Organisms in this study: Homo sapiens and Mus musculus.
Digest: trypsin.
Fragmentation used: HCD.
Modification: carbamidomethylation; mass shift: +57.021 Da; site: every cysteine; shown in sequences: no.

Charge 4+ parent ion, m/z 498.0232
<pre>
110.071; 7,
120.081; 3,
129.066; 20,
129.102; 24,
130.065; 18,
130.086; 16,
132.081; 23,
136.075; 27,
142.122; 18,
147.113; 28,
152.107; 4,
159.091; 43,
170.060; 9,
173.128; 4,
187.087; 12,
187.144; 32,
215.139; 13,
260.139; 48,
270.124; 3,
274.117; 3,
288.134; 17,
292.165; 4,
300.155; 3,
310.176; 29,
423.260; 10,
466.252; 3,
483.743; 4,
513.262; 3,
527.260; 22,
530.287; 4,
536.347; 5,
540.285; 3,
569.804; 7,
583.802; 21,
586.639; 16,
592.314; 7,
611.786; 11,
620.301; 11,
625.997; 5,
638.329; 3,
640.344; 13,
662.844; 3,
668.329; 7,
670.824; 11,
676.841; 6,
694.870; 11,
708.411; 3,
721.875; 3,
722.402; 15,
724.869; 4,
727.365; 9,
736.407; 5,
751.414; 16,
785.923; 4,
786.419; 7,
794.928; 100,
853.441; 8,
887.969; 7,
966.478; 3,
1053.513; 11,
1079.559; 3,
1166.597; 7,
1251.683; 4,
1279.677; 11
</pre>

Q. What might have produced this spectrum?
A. {"ITWSIIREHMGEILYK": "90%"}

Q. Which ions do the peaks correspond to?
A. 110.07 (imm(H)), 129.10 (y1-H2O), 130.09 (y1-NH3), 136.08 (imm(Y)), 147.11 (y1), 159.09 (imm(W)), 187.14 (a2), 215.14 (b2), 260.14 (TW-CO internal), 270.12 (TW-H2O internal), 274.12 (WS internal), 288.13 (TW internal), 292.17 (y2-H2O), 300.16 (GEI internal), 310.18 (y2), 423.26 (y3), 530.29 (y13(3+)), 536.35 (y4), 592.31 (y14(3+)), 626.00 (y15(3+)), 638.33 (y10(2+)), 662.84 (b11(2+)), 694.87 (y11(2+)), 722.40 (y6), 727.37 (b12(2+)), 751.41 (y12(2+)), 785.92 (y13-H2O(2+)), 786.42 (y13-NH3(2+)), 794.93 (y13(2+)), 853.44 (y7), 887.97 (y14(2+))